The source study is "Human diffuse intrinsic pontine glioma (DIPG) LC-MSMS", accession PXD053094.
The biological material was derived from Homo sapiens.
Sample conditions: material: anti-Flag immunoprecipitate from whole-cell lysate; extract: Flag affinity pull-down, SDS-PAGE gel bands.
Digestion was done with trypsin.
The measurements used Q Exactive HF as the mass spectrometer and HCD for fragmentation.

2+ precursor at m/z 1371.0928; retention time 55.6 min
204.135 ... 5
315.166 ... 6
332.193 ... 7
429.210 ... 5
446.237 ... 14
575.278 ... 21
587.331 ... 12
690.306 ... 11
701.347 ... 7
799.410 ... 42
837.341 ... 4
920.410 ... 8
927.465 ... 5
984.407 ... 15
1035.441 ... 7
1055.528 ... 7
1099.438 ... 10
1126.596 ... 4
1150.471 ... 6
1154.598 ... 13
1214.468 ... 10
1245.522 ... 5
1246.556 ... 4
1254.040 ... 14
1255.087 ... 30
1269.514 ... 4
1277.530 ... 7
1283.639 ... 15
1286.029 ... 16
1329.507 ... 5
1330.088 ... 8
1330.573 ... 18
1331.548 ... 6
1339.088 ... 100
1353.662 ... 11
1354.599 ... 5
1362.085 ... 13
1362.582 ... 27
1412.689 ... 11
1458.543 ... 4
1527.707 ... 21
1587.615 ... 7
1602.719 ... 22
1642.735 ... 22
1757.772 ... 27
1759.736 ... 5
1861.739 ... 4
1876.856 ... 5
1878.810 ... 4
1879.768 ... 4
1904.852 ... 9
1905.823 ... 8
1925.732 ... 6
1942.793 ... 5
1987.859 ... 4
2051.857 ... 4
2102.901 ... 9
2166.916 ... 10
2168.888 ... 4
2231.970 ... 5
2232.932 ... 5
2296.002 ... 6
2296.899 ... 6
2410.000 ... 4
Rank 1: VAPYRPDQQVEEDDDFM[Oxidation]DENQGK
Confidence in the match: high, 99%
Formula: C114H169N31O46S | Calculated monoisotopic mass: 2740.1559 Da | Precursor error: +5.5 ppm | Matched intensity: 75% | Backbone bonds with an ion: 17 of 22 | From protein: Transcription elongation factor SPT6 (SUPT6H, Q7KZ85) | Position in protein: 755-777 | Organism: Homo sapiens | Precursor neutral mass: 2740.171 Da
Explained peaks: 1339.088 is precursor-CH4SO 2+ | 799.410 is b7 | 1757.772 is b15 | 1362.582 is precursor-NH3 2+ | 1642.735 is b14 | 1527.707 is b13 | 575.278 is y5 | 1286.029 is y21 2+ | 984.407 is y8 | 1283.639 is b11 | 1254.040 is y21-CH4SO 2+ | 446.237 is y4 | 1154.598 is b10 | 1362.085 is precursor-H2O 2+ | 587.331 is b5 | 1412.689 is b12 | 690.306 is y6 | 1214.468 is y10 | 1099.438 is y9 | 2166.916 is b18 | 1904.852 is b16 | 2102.901 is b18-CH4SO | 920.410 is y8-CH4SO | 1055.528 is b9 | 1277.530 is y21-NH3 2+ | 332.193 is y3 | 1035.441 is y9-CH4SO | 315.166 is y3-NH3 | 1925.732 is y16-NH3 | 1150.471 is y10-CH4SO | 1329.507 is y11 | 204.135 is y2 | 429.210 is y4-NH3 | 927.465 is b8 | 1269.514 is b21 2+ | 1458.543 is y12 | 2051.857 is b17 | 1987.859 is b17-CH4SO | 837.341 is y7 | 1126.596 is a10 | 2410.000 is b20